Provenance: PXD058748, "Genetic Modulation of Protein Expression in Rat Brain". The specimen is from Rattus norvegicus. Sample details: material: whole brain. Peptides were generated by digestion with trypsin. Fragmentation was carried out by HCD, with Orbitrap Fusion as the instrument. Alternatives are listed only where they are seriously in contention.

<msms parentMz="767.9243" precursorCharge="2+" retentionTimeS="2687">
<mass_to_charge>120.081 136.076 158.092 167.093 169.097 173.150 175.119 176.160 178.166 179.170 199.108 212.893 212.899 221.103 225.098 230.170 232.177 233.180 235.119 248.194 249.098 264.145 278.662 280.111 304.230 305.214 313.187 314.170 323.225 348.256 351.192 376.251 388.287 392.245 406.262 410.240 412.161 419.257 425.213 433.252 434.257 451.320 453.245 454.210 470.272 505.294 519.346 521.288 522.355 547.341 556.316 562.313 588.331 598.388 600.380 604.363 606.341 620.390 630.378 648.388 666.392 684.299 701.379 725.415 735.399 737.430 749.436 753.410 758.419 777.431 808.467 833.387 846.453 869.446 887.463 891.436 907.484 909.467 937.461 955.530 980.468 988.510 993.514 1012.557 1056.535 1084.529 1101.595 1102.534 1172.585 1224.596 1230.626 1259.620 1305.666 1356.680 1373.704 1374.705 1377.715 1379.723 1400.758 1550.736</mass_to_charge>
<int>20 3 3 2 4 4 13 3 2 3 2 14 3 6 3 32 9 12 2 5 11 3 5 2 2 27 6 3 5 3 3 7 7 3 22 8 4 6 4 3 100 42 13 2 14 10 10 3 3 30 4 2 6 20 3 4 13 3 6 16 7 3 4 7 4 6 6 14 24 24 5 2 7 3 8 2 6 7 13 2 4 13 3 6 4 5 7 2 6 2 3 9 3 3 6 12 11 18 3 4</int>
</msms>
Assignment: [TMTpro]-EITEC[Carbamidomethyl]FK[TMTpro] (prob. 99%)
Modified residues: a TMTpro tag on the N-terminus, carbamidomethylation on C5 and a TMTpro tag on K7
Molecular formula: C56[13C]14H113N11[15N]4O20S
Monoisotopic mass: 1533.8358 Da
Intensity explained: 48%
Measured neutral mass: 1533.834 Da
Order not fixed by the main ion series: none
Explained peaks: 120.081 = imm(F), 305.214 = tag ion, 406.262 = a1+, 434.257 = b1+, 451.320 = y1+, 519.346 = a2+, 547.341 = b2+, 598.388 = y2+, 620.390 = a3+, 630.378 = b3-H2O+, 648.388 = b3+, 749.436 = a4+, 758.419 = y3+, 777.431 = b4+, 869.446 = y4-H2O+, 887.463 = y4+, 909.467 = a5+, 937.461 = b5+, 988.510 = y5+, 1056.535 = a6+, 1084.529 = b6+, 1101.595 = y6+